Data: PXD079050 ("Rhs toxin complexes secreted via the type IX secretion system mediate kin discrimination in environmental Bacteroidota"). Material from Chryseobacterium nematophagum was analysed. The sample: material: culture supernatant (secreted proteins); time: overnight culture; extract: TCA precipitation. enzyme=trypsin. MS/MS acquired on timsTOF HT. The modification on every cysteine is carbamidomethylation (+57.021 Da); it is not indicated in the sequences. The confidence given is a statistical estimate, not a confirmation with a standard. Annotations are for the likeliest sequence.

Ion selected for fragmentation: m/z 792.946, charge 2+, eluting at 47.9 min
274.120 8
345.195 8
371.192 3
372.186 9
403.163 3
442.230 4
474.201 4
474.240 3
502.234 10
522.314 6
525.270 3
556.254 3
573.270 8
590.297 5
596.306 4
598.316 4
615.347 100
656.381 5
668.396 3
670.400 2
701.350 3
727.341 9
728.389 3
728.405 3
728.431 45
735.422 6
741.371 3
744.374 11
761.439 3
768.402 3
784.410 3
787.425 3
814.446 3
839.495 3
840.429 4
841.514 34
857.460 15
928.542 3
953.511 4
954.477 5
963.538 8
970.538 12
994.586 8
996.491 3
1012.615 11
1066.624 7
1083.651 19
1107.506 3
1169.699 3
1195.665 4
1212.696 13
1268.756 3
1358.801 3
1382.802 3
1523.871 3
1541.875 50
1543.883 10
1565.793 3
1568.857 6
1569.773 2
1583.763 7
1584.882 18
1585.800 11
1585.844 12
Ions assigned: nothing assigned
Call: no reliable match